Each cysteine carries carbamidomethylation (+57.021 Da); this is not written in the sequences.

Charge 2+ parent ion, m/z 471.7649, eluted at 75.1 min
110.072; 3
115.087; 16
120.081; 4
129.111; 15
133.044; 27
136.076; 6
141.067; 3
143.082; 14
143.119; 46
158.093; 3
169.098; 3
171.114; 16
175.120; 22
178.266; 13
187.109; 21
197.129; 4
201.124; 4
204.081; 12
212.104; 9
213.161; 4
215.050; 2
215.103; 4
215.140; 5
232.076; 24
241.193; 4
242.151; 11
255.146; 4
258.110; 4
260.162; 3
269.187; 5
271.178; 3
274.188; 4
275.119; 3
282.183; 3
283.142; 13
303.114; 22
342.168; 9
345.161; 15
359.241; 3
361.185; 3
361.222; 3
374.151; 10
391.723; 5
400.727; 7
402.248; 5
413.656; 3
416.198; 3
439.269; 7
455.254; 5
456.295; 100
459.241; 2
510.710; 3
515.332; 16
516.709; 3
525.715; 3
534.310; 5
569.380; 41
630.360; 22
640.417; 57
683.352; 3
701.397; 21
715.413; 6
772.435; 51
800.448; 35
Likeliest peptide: AACALPALR
Confidence in the match: 0.99
Mods: only the fixed ones | Monoisotopic mass: 941.5117 Da | Error: +3.8 ppm | Explained intensity: 53% | Cleavages seen: 6 of 8 | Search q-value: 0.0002 | Precursor neutral mass: 941.515 Da
Ions assigned: 115.087 a_2, 133.044 imm C(cam), 143.082 b_2, 158.093 y_1-NH3, 169.098 internal-PA, 175.120 y_1, 204.081 internal-AC-CO, 232.076 internal-AC, 271.178 y_2-NH3, 275.119 a_3, 282.183 internal-ALP, 303.114 b_3, 345.161 internal-CAL, 359.241 y_3, 374.151 b_4, 400.727 y_7²⁺, 416.198 internal-ACAL, 439.269 y_4-NH3, 456.295 y_4, 569.380 y_5, 640.417 y_6, 800.448 y_7

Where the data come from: The material is from Rhizobium etli CFN 42. The proteins had been digested by trypsin. Mass spectrometer LTQ, fragmentation HCD.